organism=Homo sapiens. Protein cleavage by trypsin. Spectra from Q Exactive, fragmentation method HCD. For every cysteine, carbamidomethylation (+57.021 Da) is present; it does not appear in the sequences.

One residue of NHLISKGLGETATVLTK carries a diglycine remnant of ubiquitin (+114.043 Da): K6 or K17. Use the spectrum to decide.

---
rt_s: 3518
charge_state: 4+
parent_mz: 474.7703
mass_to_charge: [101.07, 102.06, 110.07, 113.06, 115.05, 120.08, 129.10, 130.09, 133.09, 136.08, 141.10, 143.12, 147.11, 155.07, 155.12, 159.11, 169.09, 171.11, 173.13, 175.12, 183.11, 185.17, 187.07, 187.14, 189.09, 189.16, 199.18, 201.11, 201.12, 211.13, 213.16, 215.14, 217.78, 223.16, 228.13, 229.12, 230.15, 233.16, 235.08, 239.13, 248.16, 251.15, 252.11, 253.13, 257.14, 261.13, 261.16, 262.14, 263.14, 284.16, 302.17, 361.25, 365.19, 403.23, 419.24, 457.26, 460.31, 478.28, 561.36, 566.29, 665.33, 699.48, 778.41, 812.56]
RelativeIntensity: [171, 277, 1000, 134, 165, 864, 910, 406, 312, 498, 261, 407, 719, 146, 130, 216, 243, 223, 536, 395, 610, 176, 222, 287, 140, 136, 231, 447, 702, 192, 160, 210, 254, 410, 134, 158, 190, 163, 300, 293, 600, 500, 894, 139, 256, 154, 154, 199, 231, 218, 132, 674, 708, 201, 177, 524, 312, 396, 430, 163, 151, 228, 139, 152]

It is K6, and not K17, that fits y1 at 147.11, y2 at 248.16 and y3 at 361.25. Modified at K6: NHLISK(gg)GLGETATVLTK.

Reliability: firm, 99%
Peak identities:
- 102.06: immonium E
- 110.07: immonium H
- 129.10: y1-H2O
- 130.09: y1-NH3
- 147.11: y1
- 228.13: int GLG
- 230.15: y2-H2O
- 235.08: b2-NH3
- 248.16: y2
- 252.11: b2
- 361.25: y3
- 365.19: b3
- 460.31: y4
- 478.28: b4
- 561.36: y5